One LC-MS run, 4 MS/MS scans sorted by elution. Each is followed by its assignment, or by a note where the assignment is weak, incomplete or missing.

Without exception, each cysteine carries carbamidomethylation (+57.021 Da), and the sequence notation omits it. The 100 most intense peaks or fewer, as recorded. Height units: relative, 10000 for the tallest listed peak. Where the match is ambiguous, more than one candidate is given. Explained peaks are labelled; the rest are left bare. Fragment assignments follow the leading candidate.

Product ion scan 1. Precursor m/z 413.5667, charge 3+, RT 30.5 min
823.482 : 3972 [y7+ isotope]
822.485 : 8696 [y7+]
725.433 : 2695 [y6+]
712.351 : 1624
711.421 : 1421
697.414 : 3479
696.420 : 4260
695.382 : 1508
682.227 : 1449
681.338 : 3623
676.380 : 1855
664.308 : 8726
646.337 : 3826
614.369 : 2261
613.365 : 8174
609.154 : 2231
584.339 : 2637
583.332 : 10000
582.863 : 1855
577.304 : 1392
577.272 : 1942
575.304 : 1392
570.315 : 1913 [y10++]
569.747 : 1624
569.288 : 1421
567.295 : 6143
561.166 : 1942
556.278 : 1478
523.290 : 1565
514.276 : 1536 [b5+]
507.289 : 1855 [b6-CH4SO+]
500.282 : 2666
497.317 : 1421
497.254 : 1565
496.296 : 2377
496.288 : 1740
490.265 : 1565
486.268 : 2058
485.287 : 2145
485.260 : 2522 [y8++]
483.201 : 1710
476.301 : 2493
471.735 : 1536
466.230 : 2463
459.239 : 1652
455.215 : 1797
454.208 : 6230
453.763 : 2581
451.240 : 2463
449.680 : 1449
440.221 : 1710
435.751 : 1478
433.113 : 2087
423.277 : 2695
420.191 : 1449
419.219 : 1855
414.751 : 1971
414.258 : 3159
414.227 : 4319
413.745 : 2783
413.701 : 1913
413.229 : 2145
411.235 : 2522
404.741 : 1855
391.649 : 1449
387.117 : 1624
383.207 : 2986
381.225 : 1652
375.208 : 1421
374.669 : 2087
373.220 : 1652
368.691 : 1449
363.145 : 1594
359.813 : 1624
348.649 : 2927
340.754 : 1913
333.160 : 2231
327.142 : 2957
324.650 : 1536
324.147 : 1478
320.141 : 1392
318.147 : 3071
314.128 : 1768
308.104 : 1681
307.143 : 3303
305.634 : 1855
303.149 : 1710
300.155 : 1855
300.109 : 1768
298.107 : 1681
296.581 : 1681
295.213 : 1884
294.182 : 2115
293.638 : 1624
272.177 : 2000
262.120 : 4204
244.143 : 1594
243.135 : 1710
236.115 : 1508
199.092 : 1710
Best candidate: VGIM[Oxidation]PGFVFKK
P(correct): 0.40
Lower-ranked matches: LEADLISIAHR selected as M+1 [0.05]
Precursor neutral mass: 1237.678 Da

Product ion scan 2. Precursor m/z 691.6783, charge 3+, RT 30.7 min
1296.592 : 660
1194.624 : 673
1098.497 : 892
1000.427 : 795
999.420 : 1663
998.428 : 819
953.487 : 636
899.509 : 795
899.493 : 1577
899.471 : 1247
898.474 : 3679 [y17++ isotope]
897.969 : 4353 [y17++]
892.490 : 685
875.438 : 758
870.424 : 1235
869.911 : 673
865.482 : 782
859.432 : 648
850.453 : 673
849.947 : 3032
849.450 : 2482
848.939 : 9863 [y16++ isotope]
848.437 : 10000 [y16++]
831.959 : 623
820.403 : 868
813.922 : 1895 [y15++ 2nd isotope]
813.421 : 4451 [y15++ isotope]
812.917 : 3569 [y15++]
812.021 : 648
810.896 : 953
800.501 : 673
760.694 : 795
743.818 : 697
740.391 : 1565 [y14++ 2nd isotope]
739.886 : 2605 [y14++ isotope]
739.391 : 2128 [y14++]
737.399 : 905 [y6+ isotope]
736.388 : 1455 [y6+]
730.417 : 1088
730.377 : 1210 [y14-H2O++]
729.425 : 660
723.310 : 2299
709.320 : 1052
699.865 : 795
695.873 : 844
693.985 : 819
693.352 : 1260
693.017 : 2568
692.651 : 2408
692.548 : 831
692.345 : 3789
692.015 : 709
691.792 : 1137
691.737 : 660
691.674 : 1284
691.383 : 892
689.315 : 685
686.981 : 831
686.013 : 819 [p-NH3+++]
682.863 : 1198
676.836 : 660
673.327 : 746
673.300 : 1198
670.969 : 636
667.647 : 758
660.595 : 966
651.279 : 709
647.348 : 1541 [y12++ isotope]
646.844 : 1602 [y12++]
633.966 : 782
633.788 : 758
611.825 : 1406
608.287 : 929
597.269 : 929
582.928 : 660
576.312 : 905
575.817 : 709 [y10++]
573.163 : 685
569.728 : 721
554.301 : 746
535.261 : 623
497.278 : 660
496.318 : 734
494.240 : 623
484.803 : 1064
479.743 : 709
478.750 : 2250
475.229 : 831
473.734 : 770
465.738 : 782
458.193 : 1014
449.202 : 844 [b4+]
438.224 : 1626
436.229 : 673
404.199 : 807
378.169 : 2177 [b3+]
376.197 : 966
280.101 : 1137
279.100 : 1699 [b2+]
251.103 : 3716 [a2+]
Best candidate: DYVAFNAAASAQKPLEYSK
P(correct): 0.99
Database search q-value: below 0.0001 | Precursor neutral mass: 2072.013 Da | Residues whose order the peaks leave open: D1-Y2, N6-A7, S10-K13, P14-K19

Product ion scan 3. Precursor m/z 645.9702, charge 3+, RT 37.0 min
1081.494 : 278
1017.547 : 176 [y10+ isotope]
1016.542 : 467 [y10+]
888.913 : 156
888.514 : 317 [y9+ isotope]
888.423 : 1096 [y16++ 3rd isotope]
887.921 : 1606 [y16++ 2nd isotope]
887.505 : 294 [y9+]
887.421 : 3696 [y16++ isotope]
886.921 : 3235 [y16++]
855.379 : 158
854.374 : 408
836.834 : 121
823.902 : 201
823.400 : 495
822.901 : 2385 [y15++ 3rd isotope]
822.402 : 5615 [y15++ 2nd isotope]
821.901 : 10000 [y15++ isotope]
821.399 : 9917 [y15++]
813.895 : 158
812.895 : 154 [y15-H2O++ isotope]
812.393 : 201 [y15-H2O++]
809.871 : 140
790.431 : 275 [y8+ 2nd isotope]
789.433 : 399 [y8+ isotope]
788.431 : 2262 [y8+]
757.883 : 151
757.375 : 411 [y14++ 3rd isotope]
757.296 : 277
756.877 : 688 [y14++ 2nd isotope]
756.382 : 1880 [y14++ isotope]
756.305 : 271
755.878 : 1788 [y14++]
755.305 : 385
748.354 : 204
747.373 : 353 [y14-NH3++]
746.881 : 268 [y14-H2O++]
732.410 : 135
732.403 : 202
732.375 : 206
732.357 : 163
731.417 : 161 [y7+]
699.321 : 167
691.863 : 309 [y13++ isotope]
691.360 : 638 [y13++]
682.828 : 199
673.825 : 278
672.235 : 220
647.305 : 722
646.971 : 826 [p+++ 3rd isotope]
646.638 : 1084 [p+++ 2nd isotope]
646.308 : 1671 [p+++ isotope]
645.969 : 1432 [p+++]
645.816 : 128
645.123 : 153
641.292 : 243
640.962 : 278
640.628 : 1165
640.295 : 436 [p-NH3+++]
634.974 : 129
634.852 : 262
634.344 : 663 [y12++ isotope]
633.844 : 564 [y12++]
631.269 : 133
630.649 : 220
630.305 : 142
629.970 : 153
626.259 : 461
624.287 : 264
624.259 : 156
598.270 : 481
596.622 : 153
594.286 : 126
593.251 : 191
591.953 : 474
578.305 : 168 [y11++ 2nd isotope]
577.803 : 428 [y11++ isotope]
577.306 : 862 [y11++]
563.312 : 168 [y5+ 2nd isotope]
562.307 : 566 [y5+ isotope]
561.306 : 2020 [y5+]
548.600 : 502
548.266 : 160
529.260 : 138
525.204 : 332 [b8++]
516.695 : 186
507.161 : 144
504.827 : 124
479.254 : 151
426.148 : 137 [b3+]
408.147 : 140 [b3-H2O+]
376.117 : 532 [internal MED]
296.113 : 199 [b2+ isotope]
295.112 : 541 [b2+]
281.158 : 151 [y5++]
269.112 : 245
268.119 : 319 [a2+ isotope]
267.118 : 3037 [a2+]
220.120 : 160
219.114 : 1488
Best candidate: YMMEDIHEVGGIPAVM[Oxidation]K
P(correct): 0.99
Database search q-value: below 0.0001 | Precursor neutral mass: 1934.889 Da | Residues whose order the peaks leave open: G11-I12, P13-K17

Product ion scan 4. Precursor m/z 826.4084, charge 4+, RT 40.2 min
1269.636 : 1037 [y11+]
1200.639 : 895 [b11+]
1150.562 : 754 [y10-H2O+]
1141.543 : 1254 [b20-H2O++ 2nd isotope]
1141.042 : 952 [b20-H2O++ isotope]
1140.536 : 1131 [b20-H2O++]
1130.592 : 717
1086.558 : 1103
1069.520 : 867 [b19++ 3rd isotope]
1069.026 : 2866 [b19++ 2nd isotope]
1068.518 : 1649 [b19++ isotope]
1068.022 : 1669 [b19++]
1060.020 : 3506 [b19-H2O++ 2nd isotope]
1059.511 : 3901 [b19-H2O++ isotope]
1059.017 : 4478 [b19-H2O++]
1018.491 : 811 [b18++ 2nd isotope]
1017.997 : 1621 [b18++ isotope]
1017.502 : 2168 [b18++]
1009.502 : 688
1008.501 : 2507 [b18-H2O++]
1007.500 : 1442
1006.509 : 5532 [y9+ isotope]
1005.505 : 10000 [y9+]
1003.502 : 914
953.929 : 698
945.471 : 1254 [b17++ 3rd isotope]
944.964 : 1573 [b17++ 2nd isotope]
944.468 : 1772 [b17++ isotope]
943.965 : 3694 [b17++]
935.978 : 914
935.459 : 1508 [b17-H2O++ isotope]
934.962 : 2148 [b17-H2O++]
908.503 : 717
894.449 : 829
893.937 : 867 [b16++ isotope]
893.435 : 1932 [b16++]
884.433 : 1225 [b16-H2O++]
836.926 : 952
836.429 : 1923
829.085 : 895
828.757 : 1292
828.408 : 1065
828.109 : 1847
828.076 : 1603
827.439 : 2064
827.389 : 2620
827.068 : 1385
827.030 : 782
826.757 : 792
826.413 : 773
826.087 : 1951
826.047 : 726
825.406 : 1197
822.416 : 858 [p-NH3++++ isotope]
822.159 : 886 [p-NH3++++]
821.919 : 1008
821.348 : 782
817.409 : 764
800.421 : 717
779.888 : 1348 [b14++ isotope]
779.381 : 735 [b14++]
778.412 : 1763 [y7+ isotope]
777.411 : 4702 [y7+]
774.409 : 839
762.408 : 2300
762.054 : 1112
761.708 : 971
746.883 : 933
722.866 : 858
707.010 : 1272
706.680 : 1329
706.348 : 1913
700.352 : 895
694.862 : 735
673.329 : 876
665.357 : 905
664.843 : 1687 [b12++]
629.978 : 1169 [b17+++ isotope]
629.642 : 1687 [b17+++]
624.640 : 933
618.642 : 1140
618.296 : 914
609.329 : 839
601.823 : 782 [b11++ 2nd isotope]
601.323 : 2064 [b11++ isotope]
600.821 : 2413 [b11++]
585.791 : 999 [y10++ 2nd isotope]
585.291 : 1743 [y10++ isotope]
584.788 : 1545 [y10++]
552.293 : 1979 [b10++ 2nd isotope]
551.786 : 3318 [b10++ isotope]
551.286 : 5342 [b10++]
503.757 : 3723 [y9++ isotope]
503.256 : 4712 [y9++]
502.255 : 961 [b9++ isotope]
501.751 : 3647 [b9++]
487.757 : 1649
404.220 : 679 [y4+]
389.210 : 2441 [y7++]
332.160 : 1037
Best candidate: EILHHTDGVVVQDNLDTFTYPMPLYAEGK
P(correct): 0.90
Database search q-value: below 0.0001 | Precursor neutral mass: 3301.604 Da | Residues whose order the peaks leave open: E1-V9, D13-N14, L15-D16, P21-M22, P23-Y25, A26-K29

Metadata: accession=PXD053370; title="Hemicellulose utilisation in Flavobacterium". Biological source: Flavobacterium sp. F52. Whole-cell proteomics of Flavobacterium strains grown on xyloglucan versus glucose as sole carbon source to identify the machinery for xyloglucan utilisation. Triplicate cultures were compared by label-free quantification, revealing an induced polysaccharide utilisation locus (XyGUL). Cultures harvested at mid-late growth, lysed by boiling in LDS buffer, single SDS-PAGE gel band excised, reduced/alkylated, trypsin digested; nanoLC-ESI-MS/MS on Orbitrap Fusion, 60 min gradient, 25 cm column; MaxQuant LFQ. Sample conditions: material: whole cells; medium: minimal A medium with glucose. Digestion enzyme: trypsin. Run on Orbitrap Fusion.